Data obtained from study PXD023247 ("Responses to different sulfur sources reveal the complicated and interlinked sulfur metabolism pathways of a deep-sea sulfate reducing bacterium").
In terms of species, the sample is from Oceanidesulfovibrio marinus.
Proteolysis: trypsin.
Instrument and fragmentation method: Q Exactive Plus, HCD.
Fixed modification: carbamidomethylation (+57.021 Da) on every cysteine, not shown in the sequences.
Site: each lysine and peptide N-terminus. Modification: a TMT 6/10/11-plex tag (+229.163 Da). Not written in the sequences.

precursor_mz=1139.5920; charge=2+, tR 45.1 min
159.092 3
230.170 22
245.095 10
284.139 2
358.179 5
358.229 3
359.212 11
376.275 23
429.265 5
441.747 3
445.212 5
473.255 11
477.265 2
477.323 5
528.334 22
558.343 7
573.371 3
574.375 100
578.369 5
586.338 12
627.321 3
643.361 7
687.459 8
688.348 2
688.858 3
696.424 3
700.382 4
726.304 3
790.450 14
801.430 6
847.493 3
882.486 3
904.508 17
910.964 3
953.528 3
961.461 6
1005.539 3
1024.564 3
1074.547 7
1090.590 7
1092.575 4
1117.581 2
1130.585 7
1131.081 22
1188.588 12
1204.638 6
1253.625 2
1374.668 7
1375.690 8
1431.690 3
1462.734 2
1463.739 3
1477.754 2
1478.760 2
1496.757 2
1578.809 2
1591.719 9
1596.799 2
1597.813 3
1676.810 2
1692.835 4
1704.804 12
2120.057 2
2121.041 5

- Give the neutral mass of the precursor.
  The neutral mass is 2277.169 Da, from (m/z − 1.00728) × 2.

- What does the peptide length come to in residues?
  Number of residues: 16.

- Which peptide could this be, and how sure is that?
  ENLGGTCLNWGCIPTK (99%)

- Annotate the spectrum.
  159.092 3 immonium W
230.170 22 intact tag
245.095 10 ?
284.139 2 ?
358.179 5 ?
358.229 3 ?
359.212 11 b(1)
376.275 23 y(1)
429.265 5 ?
441.747 3 ?
445.212 5 ?
473.255 11 b(2)
477.265 2 ?
477.323 5 y(2)
528.334 22 ?
558.343 7 a(3)
573.371 3 ?
574.375 100 y(3)
578.369 5 ?
586.338 12 b(3)
627.321 3 ?
643.361 7 b(4)
687.459 8 y(4)
688.348 2 ?
688.858 3 ?
696.424 3 ?
700.382 4 b(5)
726.304 3 ?
790.450 14 ?
801.430 6 b(6)
847.493 3 y(5)
882.486 3 ?
904.508 17 y(6)
910.964 3 ?
953.528 3 ?
961.461 6 b(7)
1005.539 3 ?
1024.564 3 ?
1074.547 7 b(8)
1090.590 7 y(7)
1092.575 4 ?
1117.581 2 ?
1130.585 7 p-H2O 2+
1131.081 22 p-NH3 2+
1188.588 12 b(9)
1204.638 6 y(8)
1253.625 2 ?
1374.668 7 b(10)
1375.690 8 ?
1431.690 3 b(11)
1462.734 2 ?
1463.739 3 ?
1477.754 2 y(10)
1478.760 2 y(10) isotope
1496.757 2 ?
1578.809 2 y(11)
1591.719 9 b(12)
1596.799 2 ?
1597.813 3 ?
1676.810 2 a(13)
1692.835 4 y(13)
1704.804 12 b(13)
2120.057 2 ?
2121.041 5 ?

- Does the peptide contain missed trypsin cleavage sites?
  No, none.

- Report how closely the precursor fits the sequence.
  Theoretical m/z 1139.5899; mass error +1.9 ppm.

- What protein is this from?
  NAD(P)/FAD-dependent oxidoreductase (E8L03_06070, A0ABX6NKQ7), residues 34 to 49; the same sequence is also encoded elsewhere (other genes: 1).